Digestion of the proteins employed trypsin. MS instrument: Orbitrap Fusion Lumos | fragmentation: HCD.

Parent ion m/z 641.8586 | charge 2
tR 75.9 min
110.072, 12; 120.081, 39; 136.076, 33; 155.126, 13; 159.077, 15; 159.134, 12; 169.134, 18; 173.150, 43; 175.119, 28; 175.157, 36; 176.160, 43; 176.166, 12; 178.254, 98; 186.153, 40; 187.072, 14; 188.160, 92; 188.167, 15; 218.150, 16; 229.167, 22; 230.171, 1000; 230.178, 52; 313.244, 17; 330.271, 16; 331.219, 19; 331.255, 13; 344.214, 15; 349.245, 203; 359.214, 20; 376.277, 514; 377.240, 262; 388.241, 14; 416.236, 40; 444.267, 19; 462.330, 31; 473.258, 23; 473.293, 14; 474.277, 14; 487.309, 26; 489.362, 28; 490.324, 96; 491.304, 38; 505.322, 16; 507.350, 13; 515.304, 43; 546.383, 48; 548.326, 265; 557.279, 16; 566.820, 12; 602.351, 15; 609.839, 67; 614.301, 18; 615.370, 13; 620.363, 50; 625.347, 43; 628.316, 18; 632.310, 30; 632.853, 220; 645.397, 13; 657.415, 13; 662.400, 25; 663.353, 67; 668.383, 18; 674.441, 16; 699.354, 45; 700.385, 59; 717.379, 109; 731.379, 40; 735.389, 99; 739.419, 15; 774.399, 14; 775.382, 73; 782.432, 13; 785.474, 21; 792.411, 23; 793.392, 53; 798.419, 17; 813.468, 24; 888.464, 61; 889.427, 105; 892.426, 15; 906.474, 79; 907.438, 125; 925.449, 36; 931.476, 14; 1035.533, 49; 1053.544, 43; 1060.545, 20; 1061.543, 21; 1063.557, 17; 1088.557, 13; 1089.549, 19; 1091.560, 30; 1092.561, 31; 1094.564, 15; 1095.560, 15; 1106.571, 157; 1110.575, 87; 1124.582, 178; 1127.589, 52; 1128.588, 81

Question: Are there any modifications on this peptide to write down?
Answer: Modified: yes (a TMT 6/10/11-plex tag on K2 and a TMT 6/10/11-plex tag on K7).

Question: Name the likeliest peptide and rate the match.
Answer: {"DK(tmt)FDGDK(tmt)": "95%"}

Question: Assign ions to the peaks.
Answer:
y1 376.277
y2 491.304
y3 548.326
y4 663.353
b2 473.293
b3 620.363
b4 735.389
b5 792.411
b6 907.438
y2-NH3 474.277
y5-NH3 793.392
b3-H2O 602.351
b4-H2O 717.379
b5-H2O 774.399
b5-NH3 775.382
b6-H2O 889.427
prec-H2O^2 632.853
imm F 120.081
intact tag 230.171

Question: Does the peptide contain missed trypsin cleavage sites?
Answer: 1 left uncut: after K2.

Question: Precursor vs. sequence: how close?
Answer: With a calculated m/z of 641.8558, the error comes to +4.4 ppm.

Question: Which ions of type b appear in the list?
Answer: b2, b3, b4, b5 and b6.

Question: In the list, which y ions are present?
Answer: y1, y2, y3 and y4.